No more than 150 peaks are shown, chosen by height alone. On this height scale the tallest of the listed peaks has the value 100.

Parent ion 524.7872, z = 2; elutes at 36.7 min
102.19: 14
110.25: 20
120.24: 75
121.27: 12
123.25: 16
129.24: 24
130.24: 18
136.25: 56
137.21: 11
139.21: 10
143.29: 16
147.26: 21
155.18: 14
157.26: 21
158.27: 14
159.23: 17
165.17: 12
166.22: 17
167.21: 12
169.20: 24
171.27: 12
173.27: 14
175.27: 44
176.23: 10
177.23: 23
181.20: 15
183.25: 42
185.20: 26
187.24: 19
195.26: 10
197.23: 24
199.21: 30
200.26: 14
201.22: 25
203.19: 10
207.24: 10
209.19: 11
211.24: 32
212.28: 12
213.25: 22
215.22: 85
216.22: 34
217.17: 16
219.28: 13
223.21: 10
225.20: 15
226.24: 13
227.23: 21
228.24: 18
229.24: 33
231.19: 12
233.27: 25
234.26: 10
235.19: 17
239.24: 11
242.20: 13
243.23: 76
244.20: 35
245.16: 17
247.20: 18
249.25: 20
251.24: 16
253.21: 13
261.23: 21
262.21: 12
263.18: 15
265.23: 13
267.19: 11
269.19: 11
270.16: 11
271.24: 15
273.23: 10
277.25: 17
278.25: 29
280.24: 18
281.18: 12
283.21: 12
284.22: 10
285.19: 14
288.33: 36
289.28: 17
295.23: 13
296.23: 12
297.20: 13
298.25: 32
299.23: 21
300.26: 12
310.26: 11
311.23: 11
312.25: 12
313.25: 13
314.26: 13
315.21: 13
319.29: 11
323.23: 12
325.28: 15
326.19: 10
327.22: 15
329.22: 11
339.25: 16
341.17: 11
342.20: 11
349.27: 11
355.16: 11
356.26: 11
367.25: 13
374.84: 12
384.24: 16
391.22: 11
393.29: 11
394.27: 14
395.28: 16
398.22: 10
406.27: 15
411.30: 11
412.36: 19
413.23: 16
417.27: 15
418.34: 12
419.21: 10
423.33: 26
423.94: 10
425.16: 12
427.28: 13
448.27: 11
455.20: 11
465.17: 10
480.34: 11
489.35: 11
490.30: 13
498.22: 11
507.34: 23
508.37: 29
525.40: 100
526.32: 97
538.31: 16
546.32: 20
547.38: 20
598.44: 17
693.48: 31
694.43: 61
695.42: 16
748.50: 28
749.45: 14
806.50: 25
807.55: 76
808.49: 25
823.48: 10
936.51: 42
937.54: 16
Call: IEIFEELR
Certainty: confident, 99%
Monoisotopic mass: 1047.5601 Da
Intensity explained: 15%
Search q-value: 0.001
Protein match: Nuclear pore membrane glycoprotein 210 (LOC100577501, A0A7M7GF90)
Position in protein: 1284-1291
Taxon: Apis mellifera
Labelled peaks: 120.24 immonium F | 175.27 y(1) | 215.22 a(2) | 225.20 b(2)-H2O | 243.23 b(2) | 288.33 y(2) | 356.26 b(3) | 417.27 y(3) | 546.32 y(4) | 693.48 y(5) | 806.50 y(6)

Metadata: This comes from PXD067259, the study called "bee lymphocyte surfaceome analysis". The sample was taken from Apis mellifera. Recorded for this sample: material: hemocytes; extract: cell-surface tryptic shaving peptides. Proteolysis: trypsin. The spectra come from Orbitrap Exploris 240, and fragmentation was by HCD. Fragment tolerance: 0.5 m/z.